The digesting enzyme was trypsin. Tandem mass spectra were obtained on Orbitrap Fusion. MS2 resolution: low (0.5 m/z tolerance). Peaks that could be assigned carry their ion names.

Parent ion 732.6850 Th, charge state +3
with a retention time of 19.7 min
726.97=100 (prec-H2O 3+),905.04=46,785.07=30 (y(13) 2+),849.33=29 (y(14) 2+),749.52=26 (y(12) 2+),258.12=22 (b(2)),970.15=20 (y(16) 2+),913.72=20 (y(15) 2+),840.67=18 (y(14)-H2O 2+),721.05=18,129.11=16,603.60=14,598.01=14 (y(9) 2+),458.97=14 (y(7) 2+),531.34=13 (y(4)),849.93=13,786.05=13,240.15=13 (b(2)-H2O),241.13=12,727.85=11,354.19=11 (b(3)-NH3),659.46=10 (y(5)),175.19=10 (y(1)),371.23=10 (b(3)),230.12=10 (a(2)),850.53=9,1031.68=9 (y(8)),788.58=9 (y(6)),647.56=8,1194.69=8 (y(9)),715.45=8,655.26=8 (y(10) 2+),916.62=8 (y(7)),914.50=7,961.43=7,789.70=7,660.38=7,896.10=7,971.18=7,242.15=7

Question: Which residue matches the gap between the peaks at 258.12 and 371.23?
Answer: Peak-to-peak difference 113.11; matches leucine or isoleucine (L/I), residue mass 113.08.

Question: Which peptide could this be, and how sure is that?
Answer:
1. QEIQEATSDYDKEKLNER 0.99

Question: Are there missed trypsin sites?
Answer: 2, C-terminal to K12 and K14.

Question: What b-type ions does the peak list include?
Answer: b2 and b3.

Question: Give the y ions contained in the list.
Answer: y1, y4, y5, y6, y7, y8, y9, y10, y12, y13, y14, y15 and y16.

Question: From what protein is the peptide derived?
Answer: Chaperonin GroEL (groEL, P25750), residues 351 to 368.